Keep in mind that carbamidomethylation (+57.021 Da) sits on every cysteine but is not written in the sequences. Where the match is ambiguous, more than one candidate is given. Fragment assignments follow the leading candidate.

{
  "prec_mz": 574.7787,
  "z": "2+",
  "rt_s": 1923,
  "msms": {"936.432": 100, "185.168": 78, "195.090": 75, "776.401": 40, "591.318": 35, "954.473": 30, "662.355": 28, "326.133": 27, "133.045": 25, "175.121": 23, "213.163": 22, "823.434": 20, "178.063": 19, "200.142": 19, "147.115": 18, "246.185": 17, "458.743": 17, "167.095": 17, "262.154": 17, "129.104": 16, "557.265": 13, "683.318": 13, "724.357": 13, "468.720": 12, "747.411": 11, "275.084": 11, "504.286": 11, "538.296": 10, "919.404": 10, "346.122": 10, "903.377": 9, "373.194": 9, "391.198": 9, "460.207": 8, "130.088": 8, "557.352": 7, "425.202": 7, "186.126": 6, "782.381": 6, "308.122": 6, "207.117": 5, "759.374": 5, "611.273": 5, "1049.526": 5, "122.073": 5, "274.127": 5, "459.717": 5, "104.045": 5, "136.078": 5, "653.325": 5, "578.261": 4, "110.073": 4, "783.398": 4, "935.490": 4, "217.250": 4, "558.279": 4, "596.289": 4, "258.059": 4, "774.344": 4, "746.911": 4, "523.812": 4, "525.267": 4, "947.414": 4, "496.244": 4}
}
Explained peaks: 195.090 b2 | 954.473 y8 | 326.133 b3 | 823.434 y7 | 147.115 y1 | 246.185 y2 | 167.095 a2 | 129.104 y1-H2O | 724.357 y6 | 538.296 y4 | 903.377 b8 | 130.088 y1-NH3 | 425.202 b4 | 308.122 b3-H2O | 611.273 b6 | 136.078 imm(Y) | 653.325 y5 | 110.073 imm(H) | 496.244 b5
Candidates, best first:
- GHMVADYEVK	90%
Elemental formula: C50H77N13O16S
Theoretical neutral mass: 1147.5332 Da
Precursor error: +8.4 ppm
Explained intensity: 31%
Bond coverage: 7 of 9
Protein: Spermidine/putrescine import ATP-binding protein PotA (potA, A0A2R8A302)
Organism: Carnobacterium divergens
Residues the ladder does not order: G1-H2, Y7-E8
Apparently also in the isolation window: VICNASLESR, 2+, precursor 574.80. Ions: 175.121 y1 | 213.163 b2 | 262.154 y2 | 373.194 b3 | 391.198 y3 | 504.286 y4 | 558.279 b5 | 591.318 y5 | 662.355 y6 | 776.401 y7 | 936.432 y8 | 1049.526 y9

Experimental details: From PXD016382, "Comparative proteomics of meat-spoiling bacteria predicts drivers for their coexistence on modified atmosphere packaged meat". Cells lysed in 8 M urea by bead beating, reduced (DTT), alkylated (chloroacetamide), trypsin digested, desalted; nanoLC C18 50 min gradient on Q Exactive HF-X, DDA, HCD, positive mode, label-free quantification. Protein cleavage by trypsin. Instrument: Q Exactive HF-X, HCD.